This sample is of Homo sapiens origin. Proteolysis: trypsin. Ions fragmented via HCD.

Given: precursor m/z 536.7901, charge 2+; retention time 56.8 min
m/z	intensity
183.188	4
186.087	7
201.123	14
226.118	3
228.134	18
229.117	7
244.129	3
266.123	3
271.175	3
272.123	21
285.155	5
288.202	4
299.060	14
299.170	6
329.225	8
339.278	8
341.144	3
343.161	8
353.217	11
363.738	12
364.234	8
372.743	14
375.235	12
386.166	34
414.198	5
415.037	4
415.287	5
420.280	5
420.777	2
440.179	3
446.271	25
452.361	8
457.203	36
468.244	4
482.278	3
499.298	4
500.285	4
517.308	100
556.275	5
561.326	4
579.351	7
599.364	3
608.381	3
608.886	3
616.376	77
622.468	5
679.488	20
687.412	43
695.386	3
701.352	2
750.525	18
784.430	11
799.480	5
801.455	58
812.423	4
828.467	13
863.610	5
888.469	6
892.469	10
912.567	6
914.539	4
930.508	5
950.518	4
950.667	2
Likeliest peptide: [+43.0058]-DINAVAASLR
Reliability: almost certain
Elemental formula: C44H77N15O16 | Mass error: -1.5 ppm | Precursor neutral mass: 1071.566 Da | Residues whose order the peaks leave open: L9-R10
Peaks accounted for: 288.202 = y2, 375.235 = y3, 446.271 = y4, 517.308 = y5, 616.376 = y6, 687.412 = y7, 801.455 = y8, 914.539 = y9, 272.123 = b2, 386.166 = b3, 457.203 = b4, 556.275 = b5, 271.175 = y2-NH3, 499.298 = y5-H2O, 500.285 = y5-NH3, 784.430 = y8-NH3, 440.179 = b4-NH3, 244.129 = a2, 186.087 = int NA, 201.123 = int SL, 228.134 = int IN, 285.155 = int NAV, 299.170 = int INA